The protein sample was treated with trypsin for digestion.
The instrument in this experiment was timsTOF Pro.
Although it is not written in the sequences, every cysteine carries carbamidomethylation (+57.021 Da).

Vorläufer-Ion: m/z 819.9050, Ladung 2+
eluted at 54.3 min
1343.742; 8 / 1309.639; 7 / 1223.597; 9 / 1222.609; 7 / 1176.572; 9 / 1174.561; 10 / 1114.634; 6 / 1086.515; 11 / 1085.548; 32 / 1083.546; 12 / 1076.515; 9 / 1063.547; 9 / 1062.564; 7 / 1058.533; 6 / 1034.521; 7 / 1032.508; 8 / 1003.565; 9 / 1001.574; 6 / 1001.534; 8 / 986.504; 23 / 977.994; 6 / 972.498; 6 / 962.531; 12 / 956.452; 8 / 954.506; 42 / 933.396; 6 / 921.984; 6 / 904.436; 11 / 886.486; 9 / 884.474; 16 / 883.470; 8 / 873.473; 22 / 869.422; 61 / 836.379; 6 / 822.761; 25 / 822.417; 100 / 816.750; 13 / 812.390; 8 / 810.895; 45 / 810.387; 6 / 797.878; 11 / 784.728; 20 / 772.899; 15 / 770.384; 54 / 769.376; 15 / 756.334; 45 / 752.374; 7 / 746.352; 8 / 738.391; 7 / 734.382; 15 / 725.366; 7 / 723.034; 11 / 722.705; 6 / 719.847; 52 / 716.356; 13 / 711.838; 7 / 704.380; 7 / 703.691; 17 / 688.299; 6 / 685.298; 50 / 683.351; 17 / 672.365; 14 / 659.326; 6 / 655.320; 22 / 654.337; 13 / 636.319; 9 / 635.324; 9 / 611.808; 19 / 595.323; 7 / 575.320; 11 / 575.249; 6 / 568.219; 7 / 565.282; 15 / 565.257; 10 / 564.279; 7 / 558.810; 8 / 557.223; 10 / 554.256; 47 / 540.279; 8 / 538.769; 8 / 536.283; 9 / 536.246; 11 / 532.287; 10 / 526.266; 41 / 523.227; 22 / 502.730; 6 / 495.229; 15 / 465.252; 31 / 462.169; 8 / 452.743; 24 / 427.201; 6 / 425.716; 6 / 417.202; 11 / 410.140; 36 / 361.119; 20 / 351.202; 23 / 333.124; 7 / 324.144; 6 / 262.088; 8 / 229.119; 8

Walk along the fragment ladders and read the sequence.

Precursor m/z 819.9050 at 2+ works out to 1637.795 Da neutral mass.

Series: y; read from: C-terminus; start: water plus a proton (19.018):
y? 351.202: +332.184 = an open gap
y? 465.252: +114.050 = N
y? 536.283: +71.031 = A
y? 683.351: +147.068 = F
y? 770.384: +87.033 = S
y? 883.470: +113.086 = L/I
y? 954.506: +71.036 = A
y? 1085.548: +131.042 = M
y? 1222.609: +137.061 = H
y? 1309.639: +87.030 = S
Subtract the last y ion from the whole peptide (MH+): 329.16 = an open gap

b ladder from the N-terminus, baseline proton = 1.007:
b? 417.202: +416.195 = an open gap
b? 554.256: +137.054 = H
b? 685.298: +131.042 = M
b? 756.334: +71.036 = A
b? 869.422: +113.088 = L/I
b? 956.452: +87.030 = S
b? 1174.561: +218.109 = tentatively A + F, order unknown

So far the sequence reads <329.16>SHMALSFAN<332.184>, with masses in place of the unread parts. Mass does not tell L from I, so L stands for either.

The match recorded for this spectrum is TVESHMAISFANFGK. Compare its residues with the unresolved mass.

329.16: TVE, 329.159 by calculation
332.184: FGK, 332.185 by calculation
Whole peptide: calculated 1637.787 Da, measured 1637.795.

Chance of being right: 99%
Explained peaks: int. VE = 229.12, y3+ = 351.20, b4+ = 417.20, y4+ = 465.25, a5+ = 526.27, b5-H2O+ = 536.25, y5+ = 536.28, b5+ = 554.26, y11++ = 611.81, y12++ = 655.32, y6+ = 683.35, b6+ = 685.30, y13++ = 719.85, y7-H2O+ = 752.37, b7+ = 756.33, y14++ = 769.38, y7+ = 770.38, p-H2O++ = 810.90, b8+ = 869.42, y8+ = 883.47, y9+ = 954.51, b9+ = 956.45, y10+ = 1085.55, b11+ = 1174.56, y11+ = 1222.61, y12+ = 1309.64